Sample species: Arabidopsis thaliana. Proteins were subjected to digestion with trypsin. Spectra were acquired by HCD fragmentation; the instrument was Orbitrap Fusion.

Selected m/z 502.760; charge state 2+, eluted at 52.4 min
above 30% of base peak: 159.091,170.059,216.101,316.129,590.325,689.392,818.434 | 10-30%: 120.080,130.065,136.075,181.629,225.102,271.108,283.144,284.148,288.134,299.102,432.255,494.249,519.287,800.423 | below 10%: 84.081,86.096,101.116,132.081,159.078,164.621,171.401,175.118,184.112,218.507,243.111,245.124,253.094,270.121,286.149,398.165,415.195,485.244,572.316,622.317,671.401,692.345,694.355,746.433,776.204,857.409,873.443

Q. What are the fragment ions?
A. y1 175.118, y4 432.255, y5 519.287, y6 590.325, y7 689.392, y8 818.434, b2 316.129, b3 415.195, y2-NH3 245.124, y6-H2O 572.316, y8-H2O 800.423, a2 288.134, precursor-NH3(2+) 494.249, immonium L/I 86.096, immonium W 159.091

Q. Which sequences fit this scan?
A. WEVASGLSR, 0.99

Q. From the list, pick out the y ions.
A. y1, y4, y5, y6, y7 and y8.